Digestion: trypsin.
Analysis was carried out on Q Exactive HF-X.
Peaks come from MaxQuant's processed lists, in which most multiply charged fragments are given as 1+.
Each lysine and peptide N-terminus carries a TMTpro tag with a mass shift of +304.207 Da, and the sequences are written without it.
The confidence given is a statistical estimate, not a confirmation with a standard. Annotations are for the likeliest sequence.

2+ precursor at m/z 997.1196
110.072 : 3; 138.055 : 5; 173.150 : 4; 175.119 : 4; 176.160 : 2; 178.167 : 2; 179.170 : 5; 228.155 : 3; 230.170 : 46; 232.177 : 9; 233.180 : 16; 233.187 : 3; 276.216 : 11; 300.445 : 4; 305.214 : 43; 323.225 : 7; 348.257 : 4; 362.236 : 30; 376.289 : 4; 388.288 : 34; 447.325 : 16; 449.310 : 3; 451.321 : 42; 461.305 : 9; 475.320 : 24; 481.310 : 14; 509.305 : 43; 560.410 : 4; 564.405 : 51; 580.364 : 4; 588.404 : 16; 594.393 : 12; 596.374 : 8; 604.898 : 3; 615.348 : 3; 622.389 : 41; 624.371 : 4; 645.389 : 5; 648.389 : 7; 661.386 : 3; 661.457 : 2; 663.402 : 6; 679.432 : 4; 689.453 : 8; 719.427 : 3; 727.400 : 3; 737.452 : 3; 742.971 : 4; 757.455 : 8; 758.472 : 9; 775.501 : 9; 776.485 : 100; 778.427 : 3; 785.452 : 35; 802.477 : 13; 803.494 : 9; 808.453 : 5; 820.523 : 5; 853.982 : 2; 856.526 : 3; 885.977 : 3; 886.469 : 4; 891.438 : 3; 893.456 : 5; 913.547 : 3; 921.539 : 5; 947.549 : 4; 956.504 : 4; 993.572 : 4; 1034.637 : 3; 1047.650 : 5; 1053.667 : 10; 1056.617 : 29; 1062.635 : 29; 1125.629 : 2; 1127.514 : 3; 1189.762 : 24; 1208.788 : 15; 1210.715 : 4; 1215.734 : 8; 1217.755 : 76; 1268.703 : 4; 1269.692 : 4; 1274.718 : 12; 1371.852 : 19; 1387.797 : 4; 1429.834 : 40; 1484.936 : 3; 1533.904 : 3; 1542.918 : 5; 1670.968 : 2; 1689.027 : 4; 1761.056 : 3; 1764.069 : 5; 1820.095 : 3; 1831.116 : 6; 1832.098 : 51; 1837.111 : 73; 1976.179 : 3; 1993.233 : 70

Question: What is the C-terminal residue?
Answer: It is lysine (K).

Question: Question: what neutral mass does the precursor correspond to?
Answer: Neutral mass: 1992.225 Da; formula: (m/z − 1.00728) × 2.

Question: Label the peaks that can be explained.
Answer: 451.321: y1, 564.405: y2, 679.432: y3, 776.485: y4, 1208.788: y5, 604.898: y5++, 1371.852: y6, 1484.936: y7, 742.971: y7++, 362.236: b1, 509.305: b2, 622.389: b3, 785.452: b4, 1217.755: b5, 1429.834: b7, 1542.918: b8, 758.472: y4-H2O, 481.310: a2, 594.393: a3, 757.455: a4, 1189.762: a5, 1993.233: precursor, 596.374: int YK, 645.389: int KPD, 808.453: int YKPD, 856.526: int FIYK, 305.214: tag ion

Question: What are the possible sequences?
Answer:
- GFIYKPDLK | 0.99

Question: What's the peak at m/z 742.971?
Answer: The ion observed at m/z 742.971 is y7++. It represents the last 7 residues (IYKPDLK), charge 2+.

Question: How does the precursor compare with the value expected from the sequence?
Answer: m/z calculated: 997.1188. Resulting error: +0.8 ppm.

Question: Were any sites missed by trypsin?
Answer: None were missed.

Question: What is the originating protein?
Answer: Fibrillin-1 (FBN1, P35555), residues 795 to 803.